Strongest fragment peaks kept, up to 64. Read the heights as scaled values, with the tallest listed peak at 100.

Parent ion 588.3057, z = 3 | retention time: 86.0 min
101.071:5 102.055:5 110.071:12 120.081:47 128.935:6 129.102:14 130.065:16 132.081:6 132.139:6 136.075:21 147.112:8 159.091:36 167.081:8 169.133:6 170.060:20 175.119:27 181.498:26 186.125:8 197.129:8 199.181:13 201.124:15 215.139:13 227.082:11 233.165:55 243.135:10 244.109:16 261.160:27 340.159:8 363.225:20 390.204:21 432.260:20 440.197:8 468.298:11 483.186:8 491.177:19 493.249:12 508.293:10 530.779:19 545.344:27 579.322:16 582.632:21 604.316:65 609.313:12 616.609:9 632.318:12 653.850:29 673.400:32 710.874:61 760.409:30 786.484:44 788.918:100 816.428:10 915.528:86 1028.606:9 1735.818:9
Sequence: WGVNVFGYDLSPPRR [almost certain, 99%]
Modifications: none | Molecular formula: C82H119N23O21 | Precursor error: +0.1 ppm | Intensity explained: 45% | Bond coverage: 8 of 14 | Taxon: Toxoplasma gondii | Precursor neutral mass: 1761.895 Da | Order not shown by the fragments: G7-D9, L10-R14
Assigned peaks:
788.918,y(14)^2
604.316,y(10)^2
710.874,y(12)^2
120.081,Imm-F
159.091,Imm-W
760.409,y(13)^2
653.850,y(11)^2
175.119,y(1)
136.075,Imm-Y
582.632,p-NH3^3
363.225,y(6)^2
530.779,y(9)^2
244.109,b(2)
201.124,internal-LS
483.186,internal-FGYD
440.197,b(4)-NH3
Another precursor seems to contribute: FLELQLGSLR [z=2] - b(2) 261.160, b(3) 390.204, y(4) 432.260, y(5) 545.344, y(6) 673.400, y(7) 786.484, y(8) 915.528, y(9) 1028.606

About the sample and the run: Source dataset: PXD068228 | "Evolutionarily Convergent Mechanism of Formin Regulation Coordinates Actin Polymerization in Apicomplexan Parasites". The biological material was derived from Toxoplasma gondii ME49. Sample details: strain: ME49; extract: in-gel tryptic digest. The protease here was trypsin. The experiment used Orbitrap Eclipse as its mass spectrometer.